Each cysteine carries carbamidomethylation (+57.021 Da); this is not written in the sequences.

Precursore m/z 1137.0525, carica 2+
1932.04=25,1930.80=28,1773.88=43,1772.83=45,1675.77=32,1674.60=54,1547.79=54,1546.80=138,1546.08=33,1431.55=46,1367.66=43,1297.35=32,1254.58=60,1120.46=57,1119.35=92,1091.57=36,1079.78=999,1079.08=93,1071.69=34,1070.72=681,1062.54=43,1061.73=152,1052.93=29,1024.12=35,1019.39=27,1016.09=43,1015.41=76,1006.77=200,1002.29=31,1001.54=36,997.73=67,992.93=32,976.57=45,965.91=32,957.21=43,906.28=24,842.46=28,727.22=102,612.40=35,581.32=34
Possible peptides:
1) GVNTGAVGSYIYDK[+6.0201]DPEGTVQP	very high, 99%
Modifications: a heavy SILAC label on K14
Formula: C93[13C]6H151N25O36
Precursor mass error: -2.2 ppm
Bonds covered: 10 of 21
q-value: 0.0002
From protein: Cysteine-rich protein 2 (Crip2, Q9DCT8)
Residues: 187-208
Taxon: Mus musculus
Neutral mass: 2272.090 Da
Stretches of unproven order: G1-V7, G8-Y10, P16-E17, G18-T19, V20-Q21
Fragment matches:
1932.04=25 [?],1930.80=28 [b19],1773.88=43 [?],1772.83=45 [b17],1675.77=32 [y15 iso1],1674.60=54 [y15],1547.79=54 [b15 iso1],1546.80=138 [b15],1546.08=33 [?],1431.55=46 [b14],1367.66=43 [y12],1297.35=32 [?],1254.58=60 [y11],1120.46=57 [?],1119.35=92 [?],1091.57=36 [y10],1079.78=999 [b21 2+],1079.08=93 [?],1071.69=34 [?],1070.72=681 [b21-H2O 2+],1062.54=43 [?],1061.73=152 [?],1052.93=29 [?],1024.12=35 [?],1019.39=27 [b11],1016.09=43 [?],1015.41=76 [?],1006.77=200 [b20-H2O 2+],1002.29=31 [?],1001.54=36 [b11-H2O],997.73=67 [?],992.93=32 [y19-H2O 2+],976.57=45 [y9],965.91=32 [?],957.21=43 [?],906.28=24 [b10],842.46=28 [y8],727.22=102 [y7],612.40=35 [y6-H2O],581.32=34 [b7-H2O]

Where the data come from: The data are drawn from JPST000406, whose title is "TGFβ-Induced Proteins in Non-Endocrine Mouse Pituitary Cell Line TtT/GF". Origin (species): Mus musculus. Recorded for this sample: strain: TtT/GF; material: cultured cells; silac mix: vehicle (light) and SB431542 TGFβ receptor I inhibitor (heavy); fraction: fraction 2. Protease used: trypsin. The instrument used was LTQ Orbitrap. Fragments were measured at unit resolution, so match them within 0.5 m/z.